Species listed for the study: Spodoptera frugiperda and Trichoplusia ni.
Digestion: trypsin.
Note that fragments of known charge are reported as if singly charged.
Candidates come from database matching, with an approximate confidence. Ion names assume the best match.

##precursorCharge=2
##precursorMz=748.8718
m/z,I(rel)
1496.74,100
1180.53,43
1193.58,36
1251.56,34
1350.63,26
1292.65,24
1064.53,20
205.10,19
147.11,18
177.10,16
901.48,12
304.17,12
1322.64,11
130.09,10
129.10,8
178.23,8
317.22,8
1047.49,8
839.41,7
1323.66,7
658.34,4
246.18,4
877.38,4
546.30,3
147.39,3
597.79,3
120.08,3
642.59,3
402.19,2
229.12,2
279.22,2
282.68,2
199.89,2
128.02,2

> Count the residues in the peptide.
13 residues long.

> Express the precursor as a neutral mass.
1495.729 Da, where the mass equals 2 times (m/z − 1.00728).

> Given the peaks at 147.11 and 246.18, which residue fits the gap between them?
Observed 99.07, residue mass 99.07, matched to valine (V).

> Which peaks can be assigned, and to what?
imm. F = 120.08 | y1-H2O = 129.10 | y1-NH3 = 130.09 | y1 = 147.11 | a2 = 177.10 | b2 = 205.10 | VE internal = 229.12 | y2 = 246.18 | b3 = 304.17 | y3 = 317.22 | y6 = 658.34 | b7 = 839.41 | y8 = 901.48 | b9-H2O = 1047.49 | y9 = 1064.53 | b10 = 1180.53 | y10 = 1193.58 | b11 = 1251.56 | y11 = 1292.65 | a12 = 1322.64 | b12 = 1350.63 | parent = 1496.74

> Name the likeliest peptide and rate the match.
GFVEYSRPEDAVK
Confidence: high, 99%

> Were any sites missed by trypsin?
Missed cleavages: none.